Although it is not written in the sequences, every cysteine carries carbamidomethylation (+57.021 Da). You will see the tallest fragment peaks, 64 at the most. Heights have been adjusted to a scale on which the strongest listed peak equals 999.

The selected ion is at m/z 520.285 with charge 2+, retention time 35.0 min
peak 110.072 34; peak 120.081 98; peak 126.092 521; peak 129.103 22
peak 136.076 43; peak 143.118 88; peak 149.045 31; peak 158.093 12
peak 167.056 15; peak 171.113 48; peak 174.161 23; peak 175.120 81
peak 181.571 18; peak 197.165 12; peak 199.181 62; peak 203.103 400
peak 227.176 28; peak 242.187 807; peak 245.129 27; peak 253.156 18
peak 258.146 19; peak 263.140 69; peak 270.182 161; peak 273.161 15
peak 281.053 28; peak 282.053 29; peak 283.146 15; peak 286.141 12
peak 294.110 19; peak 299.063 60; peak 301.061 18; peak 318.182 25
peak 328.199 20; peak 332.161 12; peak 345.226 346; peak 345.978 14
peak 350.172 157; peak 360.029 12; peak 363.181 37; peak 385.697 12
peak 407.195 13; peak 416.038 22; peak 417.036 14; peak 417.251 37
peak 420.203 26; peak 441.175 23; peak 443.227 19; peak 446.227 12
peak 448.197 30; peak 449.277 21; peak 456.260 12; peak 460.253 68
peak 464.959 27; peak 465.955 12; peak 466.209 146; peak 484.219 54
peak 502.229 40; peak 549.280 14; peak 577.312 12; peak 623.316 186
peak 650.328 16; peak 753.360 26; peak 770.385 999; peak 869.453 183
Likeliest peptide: K[Acetyl]VFYDK[Acetyl]R (90%)
Monoisotopic mass: 1038.5498 Da | Matched intensity: 68% | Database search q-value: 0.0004 | Observed mass: 1038.555 Da
What each peak is: {"imm. F": 120.081, "imm. K(ac)-NH3": 126.092, "imm. Y": 136.076, "a1": 143.118, "y1-NH3": 158.093, "y1": 175.120, "a2": 242.187, "b2-NH3": 253.156, "int(DK[Acetyl]-CO)": 258.146, "b2": 270.182, "int(DK[Acetyl])": 286.141, "y2-NH3": 328.199, "y2": 345.226, "y5++": 385.697, "b3": 417.251, "y3-NH3": 443.227, "y3": 460.253, "y4": 623.316, "y5-NH3": 753.360, "y5": 770.385, "y6": 869.453}

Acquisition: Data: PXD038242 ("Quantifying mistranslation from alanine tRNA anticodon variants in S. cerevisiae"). The sample is from Saccharomyces cerevisiae. Experimental condition: material: cells; medium: medium lacking leucine and uracil. Proteins were cut into peptides with trypsin. Instrument = Orbitrap Eclipse; fragmentation = HCD.